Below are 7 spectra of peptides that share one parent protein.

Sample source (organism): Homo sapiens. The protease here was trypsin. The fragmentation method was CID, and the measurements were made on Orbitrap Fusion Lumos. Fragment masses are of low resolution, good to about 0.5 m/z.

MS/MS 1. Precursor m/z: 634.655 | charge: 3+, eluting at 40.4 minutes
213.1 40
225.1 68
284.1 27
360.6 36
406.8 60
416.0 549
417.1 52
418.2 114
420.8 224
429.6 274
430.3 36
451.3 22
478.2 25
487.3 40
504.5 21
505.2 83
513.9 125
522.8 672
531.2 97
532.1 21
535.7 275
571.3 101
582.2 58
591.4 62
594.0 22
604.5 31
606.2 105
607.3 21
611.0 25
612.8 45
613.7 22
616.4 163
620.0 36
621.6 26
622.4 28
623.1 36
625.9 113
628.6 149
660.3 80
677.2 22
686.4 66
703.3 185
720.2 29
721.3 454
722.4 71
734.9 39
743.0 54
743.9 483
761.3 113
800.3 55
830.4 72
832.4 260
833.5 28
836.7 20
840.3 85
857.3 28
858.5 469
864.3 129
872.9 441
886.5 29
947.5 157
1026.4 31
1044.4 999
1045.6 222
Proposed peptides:
1. (+304.21)-LSESHPDATEDLQR: high, 99%
Marked peaks:
213.1 40 none
225.1 68 none
284.1 27 none
360.6 36 none
406.8 60 none
416.0 549 y3
417.1 52 y3 isotope
418.2 114 b1
420.8 224 none
429.6 274 b5++
430.3 36 none
451.3 22 none
478.2 25 none
487.3 40 b2-H2O
504.5 21 none
505.2 83 b2
513.9 125 y9-H2O++
522.8 672 y9++
531.2 97 y4
532.1 21 y4 isotope
535.7 275 b7++
571.3 101 b8++
582.2 58 none
591.4 62 y10++
594.0 22 none
604.5 31 none
606.2 105 a3
607.3 21 none
611.0 25 none
612.8 45 none
613.7 22 none
616.4 163 b3-H2O
620.0 36 none
621.6 26 none
622.4 28 none
623.1 36 none
625.9 113 y11-H2O++
628.6 149 p-H2O+++
660.3 80 y5
677.2 22 none
686.4 66 b10++
703.3 185 b4-H2O
720.2 29 none
721.3 454 b4
722.4 71 b4 isotope
734.9 39 none
743.0 54 y13++
743.9 483 b11++
761.3 113 y6
800.3 55 b12++
830.4 72 none
832.4 260 y7
833.5 28 y7 isotope
836.7 20 none
840.3 85 b5-H2O
857.3 28 none
858.5 469 b5
864.3 129 b13++
872.9 441 none
886.5 29 none
947.5 157 y8
1026.4 31 none
1044.4 999 y9
1045.6 222 none

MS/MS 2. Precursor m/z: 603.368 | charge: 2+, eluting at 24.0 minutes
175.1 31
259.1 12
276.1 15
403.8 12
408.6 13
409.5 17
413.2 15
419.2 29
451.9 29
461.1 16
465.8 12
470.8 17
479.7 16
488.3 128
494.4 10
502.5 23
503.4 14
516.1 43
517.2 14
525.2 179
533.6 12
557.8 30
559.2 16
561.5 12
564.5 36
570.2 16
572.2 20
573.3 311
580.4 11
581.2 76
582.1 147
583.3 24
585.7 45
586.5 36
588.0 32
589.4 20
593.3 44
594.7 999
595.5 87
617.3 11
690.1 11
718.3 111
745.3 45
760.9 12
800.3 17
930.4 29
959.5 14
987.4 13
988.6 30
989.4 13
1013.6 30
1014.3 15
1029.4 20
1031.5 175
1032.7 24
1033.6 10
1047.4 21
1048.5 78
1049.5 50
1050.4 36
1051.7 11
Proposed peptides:
1. (+304.21)-RQEVLTR: fairly high, 95%
Marked peaks:
175.1 31 y1
259.1 12 none
276.1 15 none
403.8 12 none
408.6 13 none
409.5 17 none
413.2 15 none
419.2 29 none
451.9 29 none
461.1 16 none
465.8 12 none
470.8 17 none
479.7 16 none
488.3 128 y4
494.4 10 none
502.5 23 none
503.4 14 none
516.1 43 none
517.2 14 none
525.2 179 none
533.6 12 none
557.8 30 none
559.2 16 none
561.5 12 none
564.5 36 none
570.2 16 none
572.2 20 b2-NH3
573.3 311 none
580.4 11 none
581.2 76 none
582.1 147 none
583.3 24 none
585.7 45 none
586.5 36 none
588.0 32 none
589.4 20 none
593.3 44 none
594.7 999 p-H2O++
595.5 87 none
617.3 11 none
690.1 11 none
718.3 111 b3
745.3 45 y6
760.9 12 none
800.3 17 none
930.4 29 b5
959.5 14 none
987.4 13 none
988.6 30 none
989.4 13 none
1013.6 30 b6-H2O
1014.3 15 none
1029.4 20 none
1031.5 175 b6
1032.7 24 b6 isotope
1033.6 10 none
1047.4 21 none
1048.5 78 none
1049.5 50 none
1050.4 36 none
1051.7 11 none

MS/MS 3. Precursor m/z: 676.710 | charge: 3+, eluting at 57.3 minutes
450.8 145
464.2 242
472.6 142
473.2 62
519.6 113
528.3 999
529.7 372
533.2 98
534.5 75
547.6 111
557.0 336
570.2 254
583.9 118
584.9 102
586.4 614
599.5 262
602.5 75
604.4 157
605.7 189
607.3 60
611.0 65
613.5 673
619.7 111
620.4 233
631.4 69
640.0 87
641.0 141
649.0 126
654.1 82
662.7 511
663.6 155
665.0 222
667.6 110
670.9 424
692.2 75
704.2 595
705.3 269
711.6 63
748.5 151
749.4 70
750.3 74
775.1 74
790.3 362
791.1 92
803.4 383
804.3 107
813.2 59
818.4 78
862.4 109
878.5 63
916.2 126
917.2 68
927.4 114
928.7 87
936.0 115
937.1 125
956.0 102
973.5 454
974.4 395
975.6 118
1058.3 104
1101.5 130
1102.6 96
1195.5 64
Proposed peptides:
1. (+304.21)-VEAADHQGIVPAVYVR: high, 99%
Marked peaks:
450.8 145 none
464.2 242 b6++
472.6 142 none
473.2 62 none
519.6 113 none
528.3 999 b7++
529.7 372 none
533.2 98 b2
534.5 75 none
547.6 111 none
557.0 336 b8++
570.2 254 none
583.9 118 none
584.9 102 none
586.4 614 none
599.5 262 none
602.5 75 none
604.4 157 b3 or b9-H2O++
605.7 189 none
607.3 60 y5
611.0 65 none
613.5 673 b9++
619.7 111 y11++
620.4 233 none
631.4 69 none
640.0 87 none
641.0 141 none
649.0 126 none
654.1 82 none
662.7 511 b10++
663.6 155 none
665.0 222 none
667.6 110 none
670.9 424 p-H2O+++
692.2 75 none
704.2 595 y6
705.3 269 y6 isotope
711.6 63 b11++
748.5 151 y14++
749.4 70 none
750.3 74 none
775.1 74 none
790.3 362 b5
791.1 92 b5 isotope
803.4 383 y7
804.3 107 y7 isotope
813.2 59 y15++
818.4 78 none
862.4 109 none
878.5 63 none
916.2 126 none
917.2 68 none
927.4 114 b6 or b15++
928.7 87 none
936.0 115 none
937.1 125 none
956.0 102 none
973.5 454 y9
974.4 395 none
975.6 118 none
1058.3 104 none
1101.5 130 y10
1102.6 96 y10 isotope
1195.5 64 none

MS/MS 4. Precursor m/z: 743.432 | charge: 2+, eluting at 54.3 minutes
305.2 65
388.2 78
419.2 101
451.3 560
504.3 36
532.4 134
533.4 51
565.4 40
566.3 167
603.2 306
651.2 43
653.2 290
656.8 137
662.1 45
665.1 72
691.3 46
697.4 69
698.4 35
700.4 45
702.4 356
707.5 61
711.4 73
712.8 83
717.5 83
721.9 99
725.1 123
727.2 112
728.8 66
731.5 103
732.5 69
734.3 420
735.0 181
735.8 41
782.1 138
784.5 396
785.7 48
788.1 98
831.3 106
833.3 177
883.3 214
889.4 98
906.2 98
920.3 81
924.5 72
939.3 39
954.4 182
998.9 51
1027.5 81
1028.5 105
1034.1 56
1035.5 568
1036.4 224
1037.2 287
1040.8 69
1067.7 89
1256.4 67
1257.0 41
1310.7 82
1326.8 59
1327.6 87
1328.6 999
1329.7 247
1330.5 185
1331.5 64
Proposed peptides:
1. (+304.21)-NLAVMSDK(+304.21): high, 99%
Marked peaks:
305.2 65 none
388.2 78 none
419.2 101 b1
451.3 560 y1
504.3 36 a2
532.4 134 b2
533.4 51 b2 isotope
565.4 40 none
566.3 167 y2
603.2 306 b3
651.2 43 none
653.2 290 y3
656.8 137 none
662.1 45 none
665.1 72 none
691.3 46 none
697.4 69 none
698.4 35 none
700.4 45 none
702.4 356 b4
707.5 61 none
711.4 73 none
712.8 83 none
717.5 83 none
721.9 99 none
725.1 123 none
727.2 112 none
728.8 66 none
731.5 103 none
732.5 69 none
734.3 420 p-H2O++
735.0 181 none
735.8 41 none
782.1 138 none
784.5 396 y4
785.7 48 none
788.1 98 none
831.3 106 none
833.3 177 b5
883.3 214 y5
889.4 98 none
906.2 98 none
920.3 81 b6
924.5 72 none
939.3 39 none
954.4 182 y6
998.9 51 none
1027.5 81 none
1028.5 105 none
1034.1 56 none
1035.5 568 b7
1036.4 224 b7 isotope
1037.2 287 none
1040.8 69 none
1067.7 89 y7
1256.4 67 none
1257.0 41 none
1310.7 82 none
1326.8 59 none
1327.6 87 none
1328.6 999 none
1329.7 247 none
1330.5 185 none
1331.5 64 none

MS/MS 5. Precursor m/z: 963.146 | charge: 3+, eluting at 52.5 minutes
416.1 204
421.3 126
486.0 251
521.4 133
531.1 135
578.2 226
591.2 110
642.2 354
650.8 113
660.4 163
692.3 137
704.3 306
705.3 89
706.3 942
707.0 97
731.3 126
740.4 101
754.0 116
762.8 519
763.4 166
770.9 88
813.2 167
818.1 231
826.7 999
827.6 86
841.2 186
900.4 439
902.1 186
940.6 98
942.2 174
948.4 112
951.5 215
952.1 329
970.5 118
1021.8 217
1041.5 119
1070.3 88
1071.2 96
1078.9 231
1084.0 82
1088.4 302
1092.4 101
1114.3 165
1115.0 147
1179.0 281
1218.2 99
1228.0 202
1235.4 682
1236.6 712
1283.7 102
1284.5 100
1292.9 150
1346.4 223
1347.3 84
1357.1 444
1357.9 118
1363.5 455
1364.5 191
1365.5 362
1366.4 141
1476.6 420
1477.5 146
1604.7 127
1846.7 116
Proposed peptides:
1. (+304.21)-GTQLHEANQQLQFENNAEDLQR: high, 99%
Marked peaks:
416.1 204 y3
421.3 126 b5++
486.0 251 none
521.4 133 b7++
531.1 135 y4
578.2 226 b8++
591.2 110 b3
642.2 354 b9++ or y5-H2O
650.8 113 none
660.4 163 none
692.3 137 none
704.3 306 b4
705.3 89 b4 isotope
706.3 942 b10++
707.0 97 none
731.3 126 y6
740.4 101 none
754.0 116 none
762.8 519 b11++
763.4 166 none
770.9 88 none
813.2 167 none
818.1 231 b12-H2O++
826.7 999 b12++
827.6 86 none
841.2 186 none
900.4 439 b13++
902.1 186 none
940.6 98 none
942.2 174 none
948.4 112 none
951.5 215 none
952.1 329 none
970.5 118 b6
1021.8 217 b15++
1041.5 119 b7
1070.3 88 none
1071.2 96 none
1078.9 231 b16++
1084.0 82 none
1088.4 302 y9
1092.4 101 y18++
1114.3 165 b17++
1115.0 147 none
1179.0 281 b18++
1218.2 99 none
1228.0 202 b19-NH3++ or b19-H2O++
1235.4 682 y10
1236.6 712 b19++
1283.7 102 none
1284.5 100 none
1292.9 150 b20++
1346.4 223 y11-NH3
1347.3 84 y11-NH3 isotope
1357.1 444 b21++
1357.9 118 none
1363.5 455 y11
1364.5 191 y11 isotope
1365.5 362 none
1366.4 141 none
1476.6 420 y12
1477.5 146 y12 isotope
1604.7 127 y13
1846.7 116 y15

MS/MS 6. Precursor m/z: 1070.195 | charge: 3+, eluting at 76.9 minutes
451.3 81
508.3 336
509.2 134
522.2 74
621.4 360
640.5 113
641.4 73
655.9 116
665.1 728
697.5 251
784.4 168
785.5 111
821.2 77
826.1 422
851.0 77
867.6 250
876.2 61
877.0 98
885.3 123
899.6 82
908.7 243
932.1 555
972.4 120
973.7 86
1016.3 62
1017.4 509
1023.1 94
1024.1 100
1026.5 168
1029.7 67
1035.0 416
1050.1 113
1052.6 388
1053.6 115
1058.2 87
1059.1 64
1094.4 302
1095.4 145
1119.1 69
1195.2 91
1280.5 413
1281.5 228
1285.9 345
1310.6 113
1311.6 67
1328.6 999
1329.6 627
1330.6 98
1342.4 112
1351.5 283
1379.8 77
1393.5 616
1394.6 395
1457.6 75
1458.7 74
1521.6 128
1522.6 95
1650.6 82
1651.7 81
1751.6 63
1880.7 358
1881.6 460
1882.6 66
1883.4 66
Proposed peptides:
1. (+304.21)-DTEDEEAWIQETEPSATSTYLGK(+304.21): high, 99%
Marked peaks:
451.3 81 y1
508.3 336 y2
509.2 134 y2 isotope
522.2 74 none
621.4 360 y3
640.5 113 none
641.4 73 none
655.9 116 none
665.1 728 y10++
697.5 251 b9++
784.4 168 y4
785.5 111 none
821.2 77 none
826.1 422 b11++
851.0 77 none
867.6 250 b12-H2O++ or y5-H2O
876.2 61 none
877.0 98 none
885.3 123 none
899.6 82 none
908.7 243 y14++
932.1 555 b13-H2O++
972.4 120 y6
973.7 86 none
1016.3 62 none
1017.4 509 none
1023.1 94 none
1024.1 100 b15-H2O++
1026.5 168 none
1029.7 67 none
1035.0 416 none
1050.1 113 none
1052.6 388 none
1053.6 115 none
1058.2 87 y16++
1059.1 64 none
1094.4 302 b7
1095.4 145 b7 isotope
1119.1 69 b17++
1195.2 91 none
1280.5 413 b8
1281.5 228 b8 isotope
1285.9 345 none
1310.6 113 y10-H2O
1311.6 67 none
1328.6 999 y10
1329.6 627 y10 isotope
1330.6 98 none
1342.4 112 none
1351.5 283 b21++
1379.8 77 b22++
1393.5 616 b9
1394.6 395 b9 isotope
1457.6 75 y11
1458.7 74 y11 isotope
1521.6 128 b10
1522.6 95 b10 isotope
1650.6 82 b11
1651.7 81 b11 isotope
1751.6 63 none
1880.7 358 b13
1881.6 460 b13 isotope
1882.6 66 none
1883.4 66 none

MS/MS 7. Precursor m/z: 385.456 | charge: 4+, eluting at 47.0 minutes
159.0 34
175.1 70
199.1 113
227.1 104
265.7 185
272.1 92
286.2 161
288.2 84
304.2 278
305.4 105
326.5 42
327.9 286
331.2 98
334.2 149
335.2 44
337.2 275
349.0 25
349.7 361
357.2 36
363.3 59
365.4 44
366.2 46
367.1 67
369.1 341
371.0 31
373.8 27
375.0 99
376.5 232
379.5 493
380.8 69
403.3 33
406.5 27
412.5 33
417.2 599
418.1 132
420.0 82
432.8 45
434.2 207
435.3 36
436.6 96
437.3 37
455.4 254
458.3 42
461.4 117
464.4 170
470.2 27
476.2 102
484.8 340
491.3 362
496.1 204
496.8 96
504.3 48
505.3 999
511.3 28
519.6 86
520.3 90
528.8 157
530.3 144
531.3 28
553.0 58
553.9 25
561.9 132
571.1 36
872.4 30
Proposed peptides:
1. (+304.21)-EHWDHLLER: high, 99%
Marked peaks:
159.0 34 immonium W
175.1 70 y1
199.1 113 none
227.1 104 none
265.7 185 y4++
272.1 92 none
286.2 161 b2++ or y2-H2O
288.2 84 none
304.2 278 y2
305.4 105 none
326.5 42 none
327.9 286 none
331.2 98 none
334.2 149 y5++
335.2 44 none
337.2 275 b5+++
349.0 25 none
349.7 361 none
357.2 36 none
363.3 59 none
365.4 44 none
366.2 46 none
367.1 67 none
369.1 341 y8+++ or b6-H2O+++
371.0 31 none
373.8 27 none
375.0 99 b6+++
376.5 232 none
379.5 493 b3++
380.8 69 none
403.3 33 none
406.5 27 none
412.5 33 none
417.2 599 y3
418.1 132 y3 isotope
420.0 82 none
432.8 45 none
434.2 207 b1
435.3 36 b1 isotope
436.6 96 b4++
437.3 37 none
455.4 254 none
458.3 42 none
461.4 117 none
464.4 170 none
470.2 27 none
476.2 102 none
484.8 340 y7++
491.3 362 none
496.1 204 none
496.8 96 none
504.3 48 none
505.3 999 b5++
511.3 28 none
519.6 86 none
520.3 90 none
528.8 157 none
530.3 144 y4
531.3 28 y4 isotope
553.0 58 none
553.9 25 none
561.9 132 b6++
571.1 36 none
872.4 30 b4

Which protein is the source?
Spectrin alpha chain, erythrocytic 1 (SPTA1, P02549).